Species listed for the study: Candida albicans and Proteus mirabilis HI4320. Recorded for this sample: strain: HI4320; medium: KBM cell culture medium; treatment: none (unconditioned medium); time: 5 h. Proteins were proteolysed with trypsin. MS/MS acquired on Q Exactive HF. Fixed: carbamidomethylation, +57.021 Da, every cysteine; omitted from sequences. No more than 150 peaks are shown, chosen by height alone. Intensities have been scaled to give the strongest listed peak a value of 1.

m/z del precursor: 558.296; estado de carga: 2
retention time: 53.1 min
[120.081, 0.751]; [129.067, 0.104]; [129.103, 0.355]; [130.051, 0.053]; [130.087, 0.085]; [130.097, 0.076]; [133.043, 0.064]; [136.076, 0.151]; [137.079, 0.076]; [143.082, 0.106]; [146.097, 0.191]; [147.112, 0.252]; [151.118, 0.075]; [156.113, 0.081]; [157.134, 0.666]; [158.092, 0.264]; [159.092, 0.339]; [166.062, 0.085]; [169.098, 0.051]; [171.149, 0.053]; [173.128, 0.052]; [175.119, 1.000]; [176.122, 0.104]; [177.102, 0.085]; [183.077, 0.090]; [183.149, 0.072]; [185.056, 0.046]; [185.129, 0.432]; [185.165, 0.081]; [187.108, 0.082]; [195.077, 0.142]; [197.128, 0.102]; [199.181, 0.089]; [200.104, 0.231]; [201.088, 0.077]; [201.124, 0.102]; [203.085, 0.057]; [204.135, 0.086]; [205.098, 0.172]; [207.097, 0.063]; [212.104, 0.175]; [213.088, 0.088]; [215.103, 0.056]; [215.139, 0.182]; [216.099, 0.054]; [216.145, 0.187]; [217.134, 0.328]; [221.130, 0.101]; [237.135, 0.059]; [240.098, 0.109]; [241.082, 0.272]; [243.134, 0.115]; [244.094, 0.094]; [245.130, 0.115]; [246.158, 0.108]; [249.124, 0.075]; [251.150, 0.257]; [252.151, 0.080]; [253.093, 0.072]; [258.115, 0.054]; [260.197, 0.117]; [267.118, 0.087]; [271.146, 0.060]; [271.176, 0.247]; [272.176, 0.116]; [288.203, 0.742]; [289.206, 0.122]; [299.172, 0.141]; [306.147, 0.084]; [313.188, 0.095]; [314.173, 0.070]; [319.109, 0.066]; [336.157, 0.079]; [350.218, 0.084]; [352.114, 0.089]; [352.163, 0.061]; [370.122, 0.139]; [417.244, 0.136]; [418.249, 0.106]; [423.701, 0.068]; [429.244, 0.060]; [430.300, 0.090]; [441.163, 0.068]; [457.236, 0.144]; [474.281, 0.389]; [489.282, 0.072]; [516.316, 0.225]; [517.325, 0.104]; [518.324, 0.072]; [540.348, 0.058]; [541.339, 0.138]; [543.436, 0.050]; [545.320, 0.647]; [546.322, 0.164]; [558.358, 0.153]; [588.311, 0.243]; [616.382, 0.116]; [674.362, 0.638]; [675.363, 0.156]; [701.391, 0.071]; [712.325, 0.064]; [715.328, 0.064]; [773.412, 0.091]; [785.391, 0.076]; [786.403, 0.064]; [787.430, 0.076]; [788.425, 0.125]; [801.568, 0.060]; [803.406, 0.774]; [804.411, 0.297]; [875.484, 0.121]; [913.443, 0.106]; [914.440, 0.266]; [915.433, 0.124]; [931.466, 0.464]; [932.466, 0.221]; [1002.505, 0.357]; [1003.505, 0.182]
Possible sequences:
  LAQEEAWIR (0.99)
Modified residues: none
Calculated mass: 1114.5771 Da
Backbone bonds with an ion: 8 of 8
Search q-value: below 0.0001
Protein match: ATP-binding protein Uup (uup, B4EVC7)
Position in protein: 263-271
Peak annotations: [(175.119, "y1"), (803.406, "y6"), (288.203, "y2"), (157.134, "a2"), (545.320, "y4"), (674.362, "y5"), (931.466, "y7"), (185.129, "b2"), (474.281, "y3"), (1002.505, "y8"), (159.092, "imm. W"), (804.411, "y6 isotope"), (914.440, "y7-NH3"), (158.092, "y1-NH3"), (271.176, "y2-NH3"), (200.104, "internal AQ"), (932.466, "y7 isotope"), (1003.505, "y8 isotope"), (546.322, "y4 isotope"), (675.363, "y5 isotope"), (457.236, "y7-H2O++"), (289.206, "y2 isotope"), (913.443, "y7-H2O"), (176.122, "y1 isotope"), (313.188, "b3"), (183.077, "internal EA-H2O"), (201.088, "internal EA"), (785.391, "y6-H2O")]